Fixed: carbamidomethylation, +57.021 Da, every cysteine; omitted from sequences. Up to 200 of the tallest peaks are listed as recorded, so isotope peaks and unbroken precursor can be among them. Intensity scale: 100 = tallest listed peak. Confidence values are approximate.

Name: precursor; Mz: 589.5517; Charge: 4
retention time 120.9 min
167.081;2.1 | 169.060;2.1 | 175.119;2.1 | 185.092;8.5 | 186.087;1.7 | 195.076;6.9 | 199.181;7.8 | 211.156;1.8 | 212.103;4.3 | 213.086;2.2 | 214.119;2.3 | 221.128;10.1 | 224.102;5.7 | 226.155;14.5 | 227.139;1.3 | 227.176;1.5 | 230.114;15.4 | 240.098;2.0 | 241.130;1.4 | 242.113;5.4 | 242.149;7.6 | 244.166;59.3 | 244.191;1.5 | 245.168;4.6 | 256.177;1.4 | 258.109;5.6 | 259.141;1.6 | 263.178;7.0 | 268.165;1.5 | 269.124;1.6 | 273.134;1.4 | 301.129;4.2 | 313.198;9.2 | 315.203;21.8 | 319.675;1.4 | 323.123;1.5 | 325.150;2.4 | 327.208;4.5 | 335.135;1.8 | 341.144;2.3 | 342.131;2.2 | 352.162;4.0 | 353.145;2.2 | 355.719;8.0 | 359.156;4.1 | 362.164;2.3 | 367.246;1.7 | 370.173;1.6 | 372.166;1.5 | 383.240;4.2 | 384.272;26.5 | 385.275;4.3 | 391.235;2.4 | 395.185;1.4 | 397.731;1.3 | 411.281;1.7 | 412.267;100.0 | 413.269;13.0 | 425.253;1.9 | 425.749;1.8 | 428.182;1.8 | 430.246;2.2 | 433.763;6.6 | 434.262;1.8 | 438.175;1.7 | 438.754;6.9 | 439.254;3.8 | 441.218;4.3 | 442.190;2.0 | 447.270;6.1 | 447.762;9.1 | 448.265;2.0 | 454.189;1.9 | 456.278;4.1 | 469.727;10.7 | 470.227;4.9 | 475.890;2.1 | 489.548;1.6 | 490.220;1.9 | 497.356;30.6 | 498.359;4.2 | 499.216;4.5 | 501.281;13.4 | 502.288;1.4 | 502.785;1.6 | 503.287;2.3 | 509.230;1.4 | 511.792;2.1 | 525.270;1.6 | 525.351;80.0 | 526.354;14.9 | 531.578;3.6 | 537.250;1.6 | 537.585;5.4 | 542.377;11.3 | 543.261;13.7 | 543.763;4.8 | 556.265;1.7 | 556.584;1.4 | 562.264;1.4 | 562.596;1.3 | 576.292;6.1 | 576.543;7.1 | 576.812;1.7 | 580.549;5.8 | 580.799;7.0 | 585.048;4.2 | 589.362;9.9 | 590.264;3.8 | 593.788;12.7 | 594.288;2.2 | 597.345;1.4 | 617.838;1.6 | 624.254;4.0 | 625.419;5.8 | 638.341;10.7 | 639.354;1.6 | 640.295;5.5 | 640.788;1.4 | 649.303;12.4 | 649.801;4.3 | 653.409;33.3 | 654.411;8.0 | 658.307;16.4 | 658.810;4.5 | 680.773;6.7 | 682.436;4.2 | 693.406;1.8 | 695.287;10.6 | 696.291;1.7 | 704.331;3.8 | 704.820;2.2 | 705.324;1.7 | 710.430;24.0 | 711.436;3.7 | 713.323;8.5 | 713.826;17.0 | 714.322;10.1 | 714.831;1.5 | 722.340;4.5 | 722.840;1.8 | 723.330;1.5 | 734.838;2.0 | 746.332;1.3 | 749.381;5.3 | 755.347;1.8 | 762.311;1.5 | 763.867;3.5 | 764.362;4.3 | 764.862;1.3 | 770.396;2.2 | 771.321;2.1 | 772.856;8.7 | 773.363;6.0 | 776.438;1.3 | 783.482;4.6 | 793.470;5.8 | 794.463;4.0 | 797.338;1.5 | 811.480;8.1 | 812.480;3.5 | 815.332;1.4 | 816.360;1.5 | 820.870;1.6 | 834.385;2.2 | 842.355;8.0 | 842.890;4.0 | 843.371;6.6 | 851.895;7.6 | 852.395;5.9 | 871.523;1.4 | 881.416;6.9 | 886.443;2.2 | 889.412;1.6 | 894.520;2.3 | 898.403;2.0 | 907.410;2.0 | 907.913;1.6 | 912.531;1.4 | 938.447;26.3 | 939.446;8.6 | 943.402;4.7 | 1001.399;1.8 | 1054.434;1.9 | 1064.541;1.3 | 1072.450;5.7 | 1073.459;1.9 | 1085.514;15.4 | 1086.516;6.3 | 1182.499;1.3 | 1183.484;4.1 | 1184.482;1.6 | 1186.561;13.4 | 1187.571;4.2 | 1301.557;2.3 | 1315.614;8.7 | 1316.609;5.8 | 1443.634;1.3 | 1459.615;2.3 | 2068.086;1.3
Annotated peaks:
y2: 244.17
y3: 315.20
y4: 501.28
y5: 638.34
y5^2+: 319.68
y7^2+: 441.22
y8: 938.45
y8^2+: 469.73
y9: 1085.51
y9^2+: 543.26
y10: 1186.56
y10^2+: 593.79
y11: 1315.61
y11^2+: 658.31
y12^2+: 722.34
y13^2+: 772.86
y15^2+: 851.90
b2: 256.18
b3: 313.20
b4: 412.27
b5: 525.35
b5^2+: 263.18
b6: 653.41
b6^2+: 327.21
b7: 710.43
b7^2+: 355.72
b8: 811.48
b9: 912.53
y2-18: 226.16
y2-17: 227.14
y11-18^2+: 649.30
y12-17^2+: 713.83
y15-18^2+: 842.89
y16-17^2+: 907.41
b7-17: 693.41
b8-18: 793.47
b8-17^2+: 397.73
b9-18: 894.52
b9-18^2+: 447.76
b10-18^2+: 511.79
a4: 384.27
a5: 497.36
a7: 682.44
a8: 783.48
precursor-18^4+: 585.05
int(QG): 186.09
int(TQ-18): 212.10
int(TQ): 230.11
int(QE-18): 240.10
int(LQ): 242.15
int(QE): 258.11
int(TQE-18): 341.14
int(TQE): 359.16
int(HWA): 395.19
int(GNEH): 438.18
y2 isotope: 245.17
a4 isotope: 385.28
b4 isotope: 413.27
b9-18^2+ isotope: 448.27
y8^2+ isotope: 470.23
a5 isotope: 498.36
y4 isotope: 502.29
b5 isotope: 526.35
y9^2+ isotope: 543.76
y10^2+ isotope: 594.29
y11-18^2+ isotope: 649.80
b6 isotope: 654.41
y11^2+ isotope: 658.81
b7 isotope: 711.44
y12-17^2+ isotope: 714.32
y12-17^2+ 2nd isotope: 714.83
y12^2+ isotope: 722.84
y13^2+ isotope: 773.36
b8 isotope: 812.48
y15^2+ isotope: 852.40
y16-17^2+ isotope: 907.91
y8 isotope: 939.45
y9 isotope: 1086.52
y10 isotope: 1187.57
y11 isotope: 1316.61
Leading candidate: RVGVLQGTTQETFGNEHWAPK
Confidence: 0.99
Close rivals: none
Mods: none
Formula: C104H159N31O32
Precursor mass error: +0.4 ppm
Bond coverage: 17 of 20
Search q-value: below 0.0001
Order taken from the database: R1-V2, N15-E16, P20-K21

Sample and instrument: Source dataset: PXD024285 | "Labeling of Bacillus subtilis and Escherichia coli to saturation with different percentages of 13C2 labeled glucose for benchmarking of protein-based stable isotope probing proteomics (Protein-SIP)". The study's record names Escherichia coli and Bacillus subtilis subsp. subtilis 6051-HGW. Recorded for this sample: strain: K12; material: cells; medium: M9 minimal medium with glucose; treatment: glucose-2-13C labeling; dose: 0% 13C2 glucose (natural abundance). Peptides were generated by digestion with trypsin. Measured on Q Exactive Plus (HCD).